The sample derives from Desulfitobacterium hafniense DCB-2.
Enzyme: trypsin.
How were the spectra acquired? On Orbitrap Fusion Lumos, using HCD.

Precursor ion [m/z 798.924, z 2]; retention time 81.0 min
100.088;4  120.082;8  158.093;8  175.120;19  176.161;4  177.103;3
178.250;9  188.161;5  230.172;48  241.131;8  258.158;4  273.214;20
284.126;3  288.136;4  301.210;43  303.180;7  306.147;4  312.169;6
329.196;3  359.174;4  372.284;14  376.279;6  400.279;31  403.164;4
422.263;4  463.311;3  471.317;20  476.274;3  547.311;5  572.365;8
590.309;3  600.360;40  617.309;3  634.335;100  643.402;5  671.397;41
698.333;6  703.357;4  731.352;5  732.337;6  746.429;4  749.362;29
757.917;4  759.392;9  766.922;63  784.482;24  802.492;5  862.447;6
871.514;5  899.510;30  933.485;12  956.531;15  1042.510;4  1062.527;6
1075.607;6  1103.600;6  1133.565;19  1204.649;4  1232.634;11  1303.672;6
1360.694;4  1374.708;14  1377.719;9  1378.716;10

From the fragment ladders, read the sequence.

Precursor m/z 798.924, charge 2+, neutral mass 1595.833 Da.

b series, read from the N-terminus, beginning at a proton (1.007):
b1 301.210: +300.203 = A with the terminal +229.16
b2 400.279: +99.069 = V
b3 471.317: +71.038 = A
b4 600.360: +129.043 = E
b5 671.397: +71.037 = A
b6 784.482: +113.085 = L/I
b7 899.510: +115.028 = possibly D
b8 956.531: +57.021 = G
b9 1103.600: +147.069 = F
b10 1204.649: +101.049 = T
From the last b ion up to MH+ less water: 374.18 = a gap of unknown composition

That gives (tmt)-AVAEAL{115.028}GFT{374.18}; these steps do not settle the rest. Each L may be isoleucine.

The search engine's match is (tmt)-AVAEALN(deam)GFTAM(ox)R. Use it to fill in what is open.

- N(deam): calculated 115.027, observed 115.028
- AM(ox)R: calculated 374.174, observed 374.18
The whole peptide comes to 1595.818 Da, against 1595.833 measured.

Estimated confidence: confident, 99%
Peak identities: F immonium = 120.082; y1-NH3 = 158.093; y1 = 175.120; whole tag = 230.172; y2-CH4SO = 258.158; a1 = 273.214; internal-GFT-H2O = 288.136; b1 = 301.210; internal-GFT = 306.147; y3-CH4SO = 329.196; a2 = 372.284; b2 = 400.279; b3 = 471.317; a4 = 572.365; b4 = 600.360; y6-CH4SO = 634.335; a5 = 643.402; b5 = 671.397; y6 = 698.333; y7-CH4SO = 749.362; parent-CH4SO^2 = 766.922; b6 = 784.482; y8-CH4SO = 862.447; a7 = 871.514; b7 = 899.510; y9-CH4SO = 933.485; b8 = 956.531; y10-CH4SO = 1062.527; a9 = 1075.607; b9 = 1103.600; y11-CH4SO = 1133.565; b10 = 1204.649; y12-CH4SO = 1232.634